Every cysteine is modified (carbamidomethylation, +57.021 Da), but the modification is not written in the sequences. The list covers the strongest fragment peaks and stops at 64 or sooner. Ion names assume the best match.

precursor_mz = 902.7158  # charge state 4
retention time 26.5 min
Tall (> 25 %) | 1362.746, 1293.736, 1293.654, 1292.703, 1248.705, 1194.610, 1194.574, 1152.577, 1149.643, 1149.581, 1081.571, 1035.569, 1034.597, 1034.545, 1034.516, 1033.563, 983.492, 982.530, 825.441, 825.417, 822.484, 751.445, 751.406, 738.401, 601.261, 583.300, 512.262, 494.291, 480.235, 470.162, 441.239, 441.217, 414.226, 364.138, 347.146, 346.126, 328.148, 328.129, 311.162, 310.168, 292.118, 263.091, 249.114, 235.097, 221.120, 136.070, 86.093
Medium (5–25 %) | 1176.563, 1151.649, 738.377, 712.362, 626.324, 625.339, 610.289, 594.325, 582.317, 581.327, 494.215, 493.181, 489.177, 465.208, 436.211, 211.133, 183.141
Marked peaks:
ion	m/z
y(4)+	494.291
y(5)+	581.327
y(7)+	751.445
y(8)+	822.484
y(10)+	1081.571
y(13)+	1362.746
Putative peptide: AEIMDLLSPIGDVYQAGTLSGNPLAVCAGLSALYK, uncertain
Precursor neutral mass: 3606.834 Da

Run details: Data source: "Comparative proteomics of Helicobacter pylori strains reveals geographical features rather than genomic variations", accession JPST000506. The study profiles the whole proteomes of 7 Helicobacter pylori strains by LC-MS/MS. It searches the data against a non-redundant tryptic peptide database built from 52 sequenced H. pylori genomes, so that strains without a sequenced genome can also be analysed. Strains are clustered by proteome profile and compared with genome-based clustering, and phosphorylation sites are identified. Sample conditions: organism: Helicobacter pylori. Digested with trypsin.